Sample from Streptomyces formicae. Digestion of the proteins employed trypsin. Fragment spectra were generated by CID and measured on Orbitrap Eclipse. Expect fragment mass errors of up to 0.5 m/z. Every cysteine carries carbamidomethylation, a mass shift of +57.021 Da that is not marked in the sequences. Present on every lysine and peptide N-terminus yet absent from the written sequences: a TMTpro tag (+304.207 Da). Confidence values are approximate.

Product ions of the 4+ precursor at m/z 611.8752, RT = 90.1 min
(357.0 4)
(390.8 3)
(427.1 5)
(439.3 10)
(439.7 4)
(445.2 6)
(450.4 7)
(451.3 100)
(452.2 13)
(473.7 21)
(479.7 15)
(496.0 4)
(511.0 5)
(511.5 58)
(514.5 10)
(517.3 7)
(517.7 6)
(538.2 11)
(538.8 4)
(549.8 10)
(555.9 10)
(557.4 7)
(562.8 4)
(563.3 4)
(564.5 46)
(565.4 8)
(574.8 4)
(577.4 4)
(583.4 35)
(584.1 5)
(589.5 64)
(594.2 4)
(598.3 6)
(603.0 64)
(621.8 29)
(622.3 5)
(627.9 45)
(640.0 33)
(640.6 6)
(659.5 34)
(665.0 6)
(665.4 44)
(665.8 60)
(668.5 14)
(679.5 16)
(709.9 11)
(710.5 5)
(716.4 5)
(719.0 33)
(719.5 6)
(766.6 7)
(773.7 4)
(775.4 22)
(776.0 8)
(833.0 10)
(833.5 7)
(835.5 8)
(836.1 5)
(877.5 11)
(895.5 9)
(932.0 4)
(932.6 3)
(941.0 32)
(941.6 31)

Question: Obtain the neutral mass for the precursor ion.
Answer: 2443.472 Da, where the mass equals 4 times (m/z − 1.00728).

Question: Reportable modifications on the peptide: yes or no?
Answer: Modifications to report: none.

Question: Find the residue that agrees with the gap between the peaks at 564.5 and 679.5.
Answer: Observed difference: 115.0. Matching residue: aspartate (D). Residue mass: 115.0.

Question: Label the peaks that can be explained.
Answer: 451.3 = y1; 564.5 = y2; 679.5 = y3; 895.5 = y5; 583.4 = b5++; 640.0 = b6++; 668.5 = b7++; 719.0 = b8++; 775.4 = b9++; 833.0 = b10++; 941.0 = b12++; 877.5 = y5-H2O; 452.2 = y1 iso1; 565.4 = y2 iso1

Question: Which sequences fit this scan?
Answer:
* KVTEVLGTLDTDLK (99%)

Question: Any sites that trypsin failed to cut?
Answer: 1, after K1.

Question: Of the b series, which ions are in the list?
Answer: b5, b6, b7, b8, b9, b10 and b12.